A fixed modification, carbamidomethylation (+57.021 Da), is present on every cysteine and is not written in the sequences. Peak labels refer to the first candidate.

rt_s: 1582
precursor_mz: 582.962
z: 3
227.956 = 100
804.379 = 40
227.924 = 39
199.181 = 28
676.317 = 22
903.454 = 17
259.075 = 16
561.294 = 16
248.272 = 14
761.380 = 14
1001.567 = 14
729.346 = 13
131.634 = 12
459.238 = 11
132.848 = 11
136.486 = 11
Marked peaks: 561.294 is y4, 676.317 is y5 +D, 804.379 is y6 +Q, 903.454 is y7 +V, 199.181 is a2
Call: ILEM[Oxidation]VNQVQDEERK [fairly high, 90%]
Molecular formula: C72H123N21O27S
Matched intensity: 32%
Bond coverage: 4 of 13

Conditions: The study's record names Mus musculus and Heterocephalus glaber. Experimental condition: extract: in-gel tryptic digest. Protease for the digest: trypsin. Spectra from Orbitrap Exploris 480, fragmentation method HCD.